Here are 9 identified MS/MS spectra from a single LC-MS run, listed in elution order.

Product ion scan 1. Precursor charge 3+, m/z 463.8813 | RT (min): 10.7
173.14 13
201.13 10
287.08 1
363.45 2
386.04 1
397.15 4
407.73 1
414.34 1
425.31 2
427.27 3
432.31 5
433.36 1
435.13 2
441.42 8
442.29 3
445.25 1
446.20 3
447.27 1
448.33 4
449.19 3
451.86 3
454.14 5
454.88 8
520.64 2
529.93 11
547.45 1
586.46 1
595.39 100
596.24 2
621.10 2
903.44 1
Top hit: SLMESASDHGVEK, 0.90
Source protein: oxoglutarate dehydrogenase (succinyl-transferring) (Tb11.01.1740, Q383T1); Order not fixed by the main ion series: S1-L2, E4-H9, G10-K13
Explained peaks:
595.39 → y11²⁺
173.14 → a2
529.93 → y10²⁺
201.13 → b2
432.31 → y4
433.36 → y4+i

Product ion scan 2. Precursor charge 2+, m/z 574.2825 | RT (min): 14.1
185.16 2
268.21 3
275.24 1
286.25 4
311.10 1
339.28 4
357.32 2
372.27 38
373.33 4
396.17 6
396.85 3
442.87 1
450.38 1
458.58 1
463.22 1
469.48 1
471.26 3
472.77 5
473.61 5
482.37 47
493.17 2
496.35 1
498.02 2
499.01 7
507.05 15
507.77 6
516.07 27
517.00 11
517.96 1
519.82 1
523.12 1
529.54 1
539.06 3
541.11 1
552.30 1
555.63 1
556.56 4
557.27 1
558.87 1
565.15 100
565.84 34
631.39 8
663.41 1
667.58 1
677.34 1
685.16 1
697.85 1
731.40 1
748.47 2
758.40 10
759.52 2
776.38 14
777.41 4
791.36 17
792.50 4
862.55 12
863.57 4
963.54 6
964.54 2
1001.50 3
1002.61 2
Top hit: ALTAC[Carbamidomethyl]C[Carbamidomethyl]VPGAK, 0.99
Source protein: Uncharacterized protein (Tb09.160.4750, Q38ET1); Order not fixed by the main ion series: G9-A10
Explained peaks:
565.15 → p-H2O²⁺
482.37 → y9²⁺
372.27 → y4
791.36 → y7
776.38 → b7
862.55 → y8
758.40 → b7-H2O
631.39 → y6
963.54 → y9
396.17 → y7²⁺
777.41 → b7+i
339.28 → b4-H2O
792.50 → y7+i
286.25 → b3
373.33 → y4+i
863.57 → y8+i
471.26 → y5
268.21 → b3-H2O
1001.50 → b10
539.06 → y10²⁺
759.52 → b7-H2O+i
185.16 → b2
357.32 → b4
964.54 → y9+i
1002.61 → b10+i
275.24 → y3
677.34 → b6

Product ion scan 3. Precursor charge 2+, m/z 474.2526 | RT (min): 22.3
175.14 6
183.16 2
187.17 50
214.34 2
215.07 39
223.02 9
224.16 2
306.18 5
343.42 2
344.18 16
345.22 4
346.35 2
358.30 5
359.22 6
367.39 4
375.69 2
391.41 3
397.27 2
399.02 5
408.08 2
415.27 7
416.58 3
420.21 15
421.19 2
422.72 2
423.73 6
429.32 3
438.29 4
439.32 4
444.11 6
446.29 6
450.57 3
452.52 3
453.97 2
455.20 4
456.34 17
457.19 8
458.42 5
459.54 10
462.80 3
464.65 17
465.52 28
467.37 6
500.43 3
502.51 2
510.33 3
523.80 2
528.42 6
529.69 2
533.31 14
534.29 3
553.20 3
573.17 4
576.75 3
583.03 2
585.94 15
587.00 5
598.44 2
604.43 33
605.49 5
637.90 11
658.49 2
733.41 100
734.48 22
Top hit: TLEALNMR, 0.99
Source protein: Uncharacterized protein (Tb05.1P6.750, Q57ZP8); Order not fixed by the main ion series: T1-L2
Explained peaks:
733.41 → y6
187.17 → a2
215.07 → b2
604.43 → y5
465.52 → p-H2O²⁺
734.48 → y6+i
344.18 → b3
420.21 → y3
533.31 → y4
415.27 → b4
175.14 → y1
528.42 → b5
306.18 → y2
605.49 → y5+i
510.33 → b5-H2O
534.29 → y4+i
397.27 → b4-H2O
421.19 → y3+i

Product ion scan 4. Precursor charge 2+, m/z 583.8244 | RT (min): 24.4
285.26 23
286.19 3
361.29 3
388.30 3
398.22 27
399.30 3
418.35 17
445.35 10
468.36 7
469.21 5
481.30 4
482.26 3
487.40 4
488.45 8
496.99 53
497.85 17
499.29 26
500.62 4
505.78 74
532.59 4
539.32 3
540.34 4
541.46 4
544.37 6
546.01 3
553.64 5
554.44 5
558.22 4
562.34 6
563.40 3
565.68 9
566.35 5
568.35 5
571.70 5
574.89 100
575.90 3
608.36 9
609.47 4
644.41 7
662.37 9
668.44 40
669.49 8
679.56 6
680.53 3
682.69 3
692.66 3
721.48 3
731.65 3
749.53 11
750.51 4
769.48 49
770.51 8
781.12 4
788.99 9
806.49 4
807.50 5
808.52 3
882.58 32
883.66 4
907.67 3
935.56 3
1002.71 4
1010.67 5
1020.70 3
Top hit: GVQLTYSGTIK, 0.99
Source protein: RESC1/2 CYTH-like domain-containing protein (Tb07.22O10.680, Q57XL7); Order not fixed by the main ion series: G1-V2
Explained peaks:
574.89 → p-H2O²⁺
505.78 → y9²⁺
496.99 → y9-H2O²⁺
769.48 → y7
668.44 → y6
882.58 → y8
398.22 → b4
499.29 → b5
285.26 → b3
418.35 → y4
749.53 → b7
662.37 → b6
770.51 → y7+i
669.49 → y6+i
644.41 → b6-H2O
1010.67 → y9
487.40 → y5-H2O
883.66 → y8+i
806.49 → b8
750.51 → b7+i
481.30 → b5-H2O
721.48 → a7
907.67 → b9
361.29 → y3
399.30 → b4+i
1020.70 → b10

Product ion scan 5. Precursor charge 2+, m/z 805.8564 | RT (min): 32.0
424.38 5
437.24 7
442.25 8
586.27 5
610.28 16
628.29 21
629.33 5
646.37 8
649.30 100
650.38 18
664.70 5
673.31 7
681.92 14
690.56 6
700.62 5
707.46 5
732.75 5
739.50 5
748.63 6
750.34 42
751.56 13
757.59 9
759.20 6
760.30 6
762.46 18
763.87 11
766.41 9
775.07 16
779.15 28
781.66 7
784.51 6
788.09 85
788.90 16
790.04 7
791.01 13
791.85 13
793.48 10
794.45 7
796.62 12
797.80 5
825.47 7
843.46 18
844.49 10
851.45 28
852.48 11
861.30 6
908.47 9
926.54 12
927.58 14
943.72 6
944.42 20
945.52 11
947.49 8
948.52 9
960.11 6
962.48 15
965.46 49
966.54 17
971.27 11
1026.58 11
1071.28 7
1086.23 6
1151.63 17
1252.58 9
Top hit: ETQTWNTTPDFDR, 0.99
Source protein: MP44 (Tb11.03.0180, Q387F6); Order not fixed by the main ion series: E1-Q3, P9-D10, F11-R13
Explained peaks:
649.30 → y5
965.46 → y8
750.34 → y6
851.45 → y7
628.29 → b5-H2O
944.42 → b8-H2O
843.46 → b7-H2O
650.38 → y5+i
1151.63 → y9
966.54 → y8+i
962.48 → b8
945.52 → b8-H2O+i
852.48 → y7+i
844.49 → b7-H2O+i
1252.58 → y10
442.25 → b4-H2O
947.49 → y8-H2O
646.37 → b5
437.24 → y3
760.30 → b6
861.30 → b7

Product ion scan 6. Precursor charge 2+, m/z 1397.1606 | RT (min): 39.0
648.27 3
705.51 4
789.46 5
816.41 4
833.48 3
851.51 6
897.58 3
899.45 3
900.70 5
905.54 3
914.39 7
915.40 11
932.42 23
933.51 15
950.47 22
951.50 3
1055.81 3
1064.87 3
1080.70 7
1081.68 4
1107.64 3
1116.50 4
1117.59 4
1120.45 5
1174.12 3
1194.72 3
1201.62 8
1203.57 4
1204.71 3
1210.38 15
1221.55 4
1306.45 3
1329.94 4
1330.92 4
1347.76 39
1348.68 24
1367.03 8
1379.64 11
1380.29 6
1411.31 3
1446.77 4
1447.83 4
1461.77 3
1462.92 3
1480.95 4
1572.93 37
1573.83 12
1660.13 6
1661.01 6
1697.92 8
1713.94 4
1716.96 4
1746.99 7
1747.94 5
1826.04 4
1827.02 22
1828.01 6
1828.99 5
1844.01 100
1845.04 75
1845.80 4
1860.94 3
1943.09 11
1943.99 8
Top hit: TGTDYQGQVPSSPQPGLYQGFSDVHK, 0.90
Source protein: Uncharacterized protein (Tb11.01.0500, Q384L5); Order not fixed by the main ion series: T1-D4, Y5-Q8, P13-Q14, P15-L17, Y18-Q19, G20-K26
Explained peaks:
1844.01 → y17
1845.04 → y17+i
1347.76 → y12
1572.93 → y14
1348.68 → y12+i
932.42 → b9-H2O
950.47 → b9
1827.02 → y17-NH3
1210.38 → y22²⁺
1573.83 → y14+i
1943.09 → y18
1943.99 → y18+i
1080.70 → y9
1746.99 → y16
1828.01 → y17-NH3+i
851.51 → b8
789.46 → y7
1747.94 → y16+i
1117.59 → b11-NH3
1081.68 → y9+i
1713.94 → b17
1221.55 → b12
1447.83 → b14+i
1826.04 → y17-H2O
705.51 → b7-H2O
1203.57 → b12-H2O
1446.77 → b14
833.48 → b8-H2O
951.50 → b9+i

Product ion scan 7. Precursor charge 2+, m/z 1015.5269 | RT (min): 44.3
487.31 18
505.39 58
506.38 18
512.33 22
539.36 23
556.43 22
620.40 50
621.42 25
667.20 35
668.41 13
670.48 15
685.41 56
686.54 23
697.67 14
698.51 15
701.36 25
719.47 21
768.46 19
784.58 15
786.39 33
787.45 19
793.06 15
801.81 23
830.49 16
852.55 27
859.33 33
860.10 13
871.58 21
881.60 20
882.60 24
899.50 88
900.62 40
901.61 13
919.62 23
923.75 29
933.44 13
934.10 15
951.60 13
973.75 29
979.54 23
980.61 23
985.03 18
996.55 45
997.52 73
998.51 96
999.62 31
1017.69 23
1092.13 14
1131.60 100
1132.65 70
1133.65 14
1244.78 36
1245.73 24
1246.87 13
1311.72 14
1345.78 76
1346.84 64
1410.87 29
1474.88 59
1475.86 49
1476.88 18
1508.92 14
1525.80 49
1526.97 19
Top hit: ALENKETLDPSLVDWTAK, 0.99
Source protein: Uncharacterized protein (Tb11.02.5780, Q384M7); Order not fixed by the main ion series: A1-L2, N4-K5, D9-P10, S11-L12, W15-K18
Explained peaks:
1131.60 → y10
899.50 → b8
1345.78 → y12
997.52 → b9-NH3
1132.65 → y10+i
1346.84 → y12+i
1474.88 → y13
505.39 → y4
685.41 → b6
620.40 → y5
1525.80 → b14
1475.86 → y13+i
996.55 → b9-H2O
900.62 → b8+i
1244.78 → y11
859.33 → y15²⁺
786.39 → b7
923.75 → y16²⁺
1410.87 → b13
621.42 → y5+i
882.60 → b8-NH3
1245.73 → y11+i
686.54 → b6+i
539.36 → b5-NH3
919.62 → y8
556.43 → b5
871.58 → a8
719.47 → y6
881.60 → b8-H2O
1526.97 → b14+i
768.46 → b7-H2O
787.45 → b7+i
506.38 → y4+i
487.31 → y4-H2O
1508.92 → b14-NH3
1311.72 → b12

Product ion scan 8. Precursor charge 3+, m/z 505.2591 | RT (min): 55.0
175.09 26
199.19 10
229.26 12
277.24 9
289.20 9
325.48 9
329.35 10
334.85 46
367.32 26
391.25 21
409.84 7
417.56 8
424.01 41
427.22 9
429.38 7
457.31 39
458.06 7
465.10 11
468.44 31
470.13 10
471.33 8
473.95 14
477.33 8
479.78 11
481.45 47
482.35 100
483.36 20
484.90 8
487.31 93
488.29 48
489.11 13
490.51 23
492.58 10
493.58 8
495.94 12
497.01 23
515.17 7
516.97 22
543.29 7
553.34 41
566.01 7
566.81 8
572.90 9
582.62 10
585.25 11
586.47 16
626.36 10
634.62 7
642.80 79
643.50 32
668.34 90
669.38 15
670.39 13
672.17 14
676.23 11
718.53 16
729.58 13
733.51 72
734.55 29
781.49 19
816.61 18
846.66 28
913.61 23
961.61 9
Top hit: KVTWAFIDAFC[Carbamidomethyl]R, 0.99
Source protein: Kinetoplast polyadenylation/uridylation factor 1 (10C8.390, Q587F7); Order not fixed by the main ion series: K1-T3, W4-A5, F10-C11
Explained peaks:
482.35 → y3
668.34 → y5
733.51 → b6
481.45 → b8²⁺
334.85 → y5²⁺
424.01 → b7²⁺
553.34 → y4
734.55 → b6+i
846.66 → b7
367.32 → b6²⁺
175.09 → y1
516.97 → b9²⁺
391.25 → y6²⁺
483.36 → y3+i
781.49 → y6
586.47 → b5
669.38 → y5+i
465.10 → y7²⁺
329.35 → b3
961.61 → b8
277.24 → y4²⁺

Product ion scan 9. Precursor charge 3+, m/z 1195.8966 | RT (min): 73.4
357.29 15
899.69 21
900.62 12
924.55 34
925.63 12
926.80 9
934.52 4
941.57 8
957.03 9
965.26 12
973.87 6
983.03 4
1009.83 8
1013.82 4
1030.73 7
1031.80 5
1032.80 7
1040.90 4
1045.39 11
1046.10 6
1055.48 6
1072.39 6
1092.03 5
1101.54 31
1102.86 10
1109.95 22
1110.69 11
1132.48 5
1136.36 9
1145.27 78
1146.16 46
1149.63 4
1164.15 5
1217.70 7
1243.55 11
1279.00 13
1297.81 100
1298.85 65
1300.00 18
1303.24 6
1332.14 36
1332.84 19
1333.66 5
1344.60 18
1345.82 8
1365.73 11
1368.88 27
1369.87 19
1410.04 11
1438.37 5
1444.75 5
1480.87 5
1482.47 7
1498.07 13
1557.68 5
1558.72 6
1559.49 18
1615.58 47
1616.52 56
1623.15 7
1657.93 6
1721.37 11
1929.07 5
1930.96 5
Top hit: SLAAMYMRPPVTC[Carbamidomethyl]YTDAC[Carbamidomethyl]EAPVAMWDGAIPLK, 0.90
Source protein: Small ribosomal subunit protein mS29 (Tb06.3A7.780, Q585C2); Order not fixed by the main ion series: S1-M7, P9-V11, T12-A17, P21-V22, W25-A28, P30-K32
Explained peaks:
1297.81 → y12
1145.27 → b20²⁺
1298.85 → y12+i
1615.58 → b29²⁺
924.55 → b8
1101.54 → y10
1368.88 → y13
1109.95 → b19²⁺
899.69 → y8
1369.87 → y13+i
357.29 → y3
1498.07 → y14
1279.00 → b23²⁺
925.63 → b8+i
900.62 → y8+i
965.26 → b17²⁺
1045.39 → b18²⁺
1243.55 → b22²⁺
1410.04 → y25²⁺
1136.36 → b20-H2O²⁺
1217.70 → b11
1030.73 → y9
1558.72 → b28²⁺
1929.07 → b17
1031.80 → y9+i
1480.87 → y14-NH3

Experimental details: The biological source of the sample is Trypanosoma brucei brucei TREU927. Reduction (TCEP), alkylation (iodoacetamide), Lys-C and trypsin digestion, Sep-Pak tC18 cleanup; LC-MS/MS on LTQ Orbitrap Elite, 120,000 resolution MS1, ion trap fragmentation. Experimental condition: strain: TREU927; material: affinity-purified mitoribosomal small subunit assembly intermediate. Protease: trypsin. Spectrometer: LTQ Orbitrap Elite. Fragment tolerance: 0.5 m/z.